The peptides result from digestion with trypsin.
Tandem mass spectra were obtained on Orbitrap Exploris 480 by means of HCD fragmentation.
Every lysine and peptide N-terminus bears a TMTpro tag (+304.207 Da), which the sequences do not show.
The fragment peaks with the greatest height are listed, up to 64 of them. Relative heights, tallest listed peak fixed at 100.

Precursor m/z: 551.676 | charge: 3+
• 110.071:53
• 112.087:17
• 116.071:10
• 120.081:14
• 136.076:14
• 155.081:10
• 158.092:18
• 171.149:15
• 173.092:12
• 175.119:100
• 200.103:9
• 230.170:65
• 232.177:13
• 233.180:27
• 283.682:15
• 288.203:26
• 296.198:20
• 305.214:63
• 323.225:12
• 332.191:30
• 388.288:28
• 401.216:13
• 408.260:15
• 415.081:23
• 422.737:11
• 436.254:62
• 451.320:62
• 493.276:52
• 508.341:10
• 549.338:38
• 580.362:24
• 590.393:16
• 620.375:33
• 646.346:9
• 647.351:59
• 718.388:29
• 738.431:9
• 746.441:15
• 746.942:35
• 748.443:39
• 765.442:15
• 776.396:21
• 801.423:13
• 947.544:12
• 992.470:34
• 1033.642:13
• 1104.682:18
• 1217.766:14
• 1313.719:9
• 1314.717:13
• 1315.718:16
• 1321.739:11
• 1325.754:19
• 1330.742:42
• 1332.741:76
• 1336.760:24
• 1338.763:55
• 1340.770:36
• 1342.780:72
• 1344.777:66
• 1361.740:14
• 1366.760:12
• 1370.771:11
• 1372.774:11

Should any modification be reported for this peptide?
The answer is no.

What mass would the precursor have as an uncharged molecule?
With 1.00728 as the proton mass, (m/z − 1.00728) × 3 = 1652.006 Da.

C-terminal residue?
It is arginine (R).

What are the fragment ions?
y1 +R 175.12 | y6 1033.64 | y7 +A 1104.68 | y8 +L 1217.77 | b1 +M 436.25 | b2 +L 549.34 | b3 +A 620.38 | y1-NH3 158.09 | y2-NH3 590.39 | a1 408.26 | immonium R-NH3 112.09 | tag ion 305.21

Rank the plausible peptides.
MLAQQAVKR (firm)

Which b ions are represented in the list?
b1, b2 and b3.

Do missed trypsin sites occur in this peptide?
1: after K8.